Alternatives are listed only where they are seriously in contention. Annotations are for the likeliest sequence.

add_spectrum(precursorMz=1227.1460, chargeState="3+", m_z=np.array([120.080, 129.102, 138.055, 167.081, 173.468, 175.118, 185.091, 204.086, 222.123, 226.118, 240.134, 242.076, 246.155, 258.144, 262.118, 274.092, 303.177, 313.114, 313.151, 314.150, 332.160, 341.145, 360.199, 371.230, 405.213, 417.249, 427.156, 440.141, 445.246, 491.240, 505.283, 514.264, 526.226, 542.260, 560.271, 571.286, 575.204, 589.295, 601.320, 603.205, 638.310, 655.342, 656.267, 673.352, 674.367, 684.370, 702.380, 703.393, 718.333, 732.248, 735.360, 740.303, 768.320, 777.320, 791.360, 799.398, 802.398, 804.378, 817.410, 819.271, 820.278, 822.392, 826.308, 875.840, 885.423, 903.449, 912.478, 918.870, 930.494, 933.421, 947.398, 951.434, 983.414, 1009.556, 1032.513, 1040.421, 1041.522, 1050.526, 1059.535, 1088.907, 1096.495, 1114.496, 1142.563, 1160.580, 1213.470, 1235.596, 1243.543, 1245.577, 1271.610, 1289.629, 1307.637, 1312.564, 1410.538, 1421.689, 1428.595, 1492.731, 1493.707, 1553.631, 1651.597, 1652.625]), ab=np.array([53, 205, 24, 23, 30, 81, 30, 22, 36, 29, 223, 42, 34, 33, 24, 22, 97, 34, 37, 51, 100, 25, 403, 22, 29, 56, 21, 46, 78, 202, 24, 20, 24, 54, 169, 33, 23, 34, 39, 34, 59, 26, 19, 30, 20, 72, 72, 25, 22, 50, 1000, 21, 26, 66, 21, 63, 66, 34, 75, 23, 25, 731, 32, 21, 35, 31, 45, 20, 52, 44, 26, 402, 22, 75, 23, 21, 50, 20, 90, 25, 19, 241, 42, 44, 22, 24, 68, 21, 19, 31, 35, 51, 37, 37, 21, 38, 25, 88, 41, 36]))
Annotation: 120.080 [immonium F], 167.081 [PS-H2O internal], 175.118 [y1], 185.091 [PS internal], 240.134 [b2-H2O], 246.155 [y2], 258.144 [b2], 262.118 [FN internal], 303.177 [y3], 314.150 [PSF-H2O internal], 332.160 [PSF internal], 360.199 [y4], 445.246 [PSFI internal], 491.240 [y5], 560.271 [PSFID internal], 571.286 [b5-H2O], 589.295 [b5], 638.310 [y6], 673.352 [PSFIDL internal], 684.370 [b6-H2O], 702.380 [b6], 703.393 [b6 iso1], 718.333 [y7-NH3], 735.360 [y7], 799.398 [b7-H2O], 804.378 [y8-H2O], 817.410 [b7], 822.392 [y8], 826.308 [y15-H3PO4++], 875.840 [y16-H3PO4++], 912.478 [b8-H2O], 930.494 [b8], 933.421 [y9-H2O], 951.434 [y9], 1041.522 [b9-H2O], 1059.535 [b9], 1096.495 [y10-H2O], 1114.496 [y10], 1142.563 [b10-H2O], 1160.580 [b10], 1243.543 [y11], 1289.629 [b11-H2O], 1307.637 [b11], 1312.564 [y12-H3PO4], 1410.538 [y12], 1421.689 [b12], 1492.731 [b13], 1651.597 [y15-H3PO4], 1652.625 [y15-H3PO4 iso1]
Hits:
#1 EKPSFIDLETFNAGS[Phospho]DVGS[Phospho]DS[Phospho]EYESPFMGGAR (0.99)
Modifications: phosphorylation on S15, phosphorylation on S19 and phosphorylation on S21 | Formula: C149H222N37O64P3S | Precursor error: -0.7 ppm | Backbone bonds with an ion: 22 of 31 | Protein: Zinc transporter ZIP3 (SLC39A3, Q9BRY0) | Residues: 111-142 | Protein's organism: Homo sapiens

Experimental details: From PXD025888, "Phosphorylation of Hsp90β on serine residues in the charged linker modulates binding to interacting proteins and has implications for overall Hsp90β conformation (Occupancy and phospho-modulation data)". Sampled organism(s): Homo sapiens. Human Hsp90β phosphorylation at two linker serines was measured in cultured cell lines by targeted mass spectrometry, and compared across stresses, drugs and cellular compartments. Wild type and a non-phosphorylatable double alanine mutant were also compared for interacting proteins. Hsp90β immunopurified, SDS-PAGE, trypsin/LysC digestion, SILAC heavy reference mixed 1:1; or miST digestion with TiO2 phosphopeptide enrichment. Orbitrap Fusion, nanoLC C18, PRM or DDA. Instrument for these spectra: Orbitrap Fusion.